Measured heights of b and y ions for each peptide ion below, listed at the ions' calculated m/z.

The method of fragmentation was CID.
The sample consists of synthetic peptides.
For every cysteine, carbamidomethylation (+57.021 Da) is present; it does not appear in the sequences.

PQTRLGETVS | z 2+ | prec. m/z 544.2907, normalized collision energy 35
205.118 [0.04] = y2,
226.119 [0.10] = b2,
306.166 [0.03] = y3,
327.166 [0.05] = b3,
381.211 [0.01] = y7²⁺,
391.711 [0.41] = b7²⁺,
431.735 [0.03] = y8²⁺,
435.209 [0.09] = y4,
442.235 [0.65] = b8²⁺,
483.267 [1.00] = b4,
492.230 [0.67] = y5,
495.764 [0.04] = y9²⁺,
596.352 [0.08] = b5,
605.314 [0.03] = y6,
653.373 [0.06] = b6,
761.415 [0.08] = y7,
782.416 [0.25] = b7,
862.463 [0.27] = y8,
883.463 [0.27] = b8,
982.532 [0.04] = b9,
990.521 [0.04] = y9

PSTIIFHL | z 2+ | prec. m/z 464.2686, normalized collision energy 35
185.092 [0.22] = b2,
269.161 [0.19] = y2,
286.140 [0.08] = b3,
321.702 [0.05] = y5²⁺,
372.226 [0.02] = y6²⁺,
399.224 [1.00] = b4,
415.742 [0.03] = y7²⁺,
416.229 [0.36] = y3,
512.308 [0.15] = b5,
529.313 [0.57] = y4,
642.397 [0.33] = y5,
659.376 [0.13] = b6,
743.445 [0.65] = y6,
796.435 [0.06] = b7,
830.477 [0.26] = y7

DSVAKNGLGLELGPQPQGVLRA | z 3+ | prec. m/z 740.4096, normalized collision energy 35
246.156 [0.12] = y2,
302.135 [0.03] = b3,
359.240 [0.22] = y3,
370.724 [0.20] = y7²⁺,
373.172 [0.06] = b4,
458.309 [0.04] = y4,
478.264 [0.06] = b10²⁺,
483.280 [0.87] = y9²⁺,
501.267 [0.02] = b5,
511.791 [0.65] = y10²⁺,
515.330 [0.23] = y5,
542.785 [0.30] = b11²⁺,
568.333 [0.42] = y11²⁺,
599.327 [0.25] = b12²⁺,
615.310 [0.05] = b6,
627.838 [0.29] = b13²⁺,
632.854 [0.19] = y12²⁺,
643.389 [0.06] = y6,
672.331 [0.03] = b7,
676.364 [0.07] = b14²⁺,
689.396 [0.04] = y13²⁺,
717.907 [0.18] = y14²⁺,
774.449 [0.02] = y15²⁺,
785.415 [0.16] = b8,
788.920 [0.03] = b16²⁺,
802.960 [0.04] = y16²⁺,
842.437 [0.06] = b9,
852.949 [0.16] = b17²⁺,
859.981 [0.05] = y17²⁺,
868.500 [0.06] = y8,
881.460 [0.09] = b18²⁺,
924.029 [0.07] = y18²⁺,
930.994 [0.47] = b19²⁺,
955.521 [0.19] = b10,
959.547 [0.11] = y19²⁺,
965.553 [1.00] = y9,
987.536 [0.55] = b20²⁺,
1009.081 [0.02] = y20²⁺,
1022.574 [0.61] = y10,
1052.597 [0.03] = y21²⁺,
1084.563 [0.30] = b11,
1135.658 [0.09] = y11,
1197.647 [0.29] = b12,
1254.669 [0.41] = b13,
1264.701 [0.04] = y12,
1479.780 [0.08] = b15

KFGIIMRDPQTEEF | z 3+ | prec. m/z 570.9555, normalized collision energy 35
166.086 [0.03] = y1,
295.129 [0.02] = y2,
424.171 [0.05] = y3,
481.268 [0.08] = b8²⁺,
525.219 [0.03] = y4,
559.360 [0.08] = b5,
593.824 [0.07] = b10²⁺,
644.348 [0.11] = b11²⁺,
708.869 [0.19] = b12²⁺,
750.330 [0.01] = y6,
773.390 [1.00] = b13²⁺

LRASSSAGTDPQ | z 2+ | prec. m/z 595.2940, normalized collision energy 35
244.129 [0.49] = y2,
270.192 [0.02] = b2,
359.156 [0.10] = y3,
428.262 [0.02] = b4,
515.294 [0.03] = b5,
517.225 [0.08] = y5,
522.259 [0.04] = b11²⁺,
588.262 [0.01] = y6,
602.326 [0.02] = b6,
673.363 [0.13] = b7,
675.294 [0.02] = y7,
730.384 [0.03] = b8,
762.326 [0.01] = y8,
831.432 [0.15] = b9,
920.396 [0.04] = y10,
946.459 [1.00] = b10,
1043.512 [0.02] = b11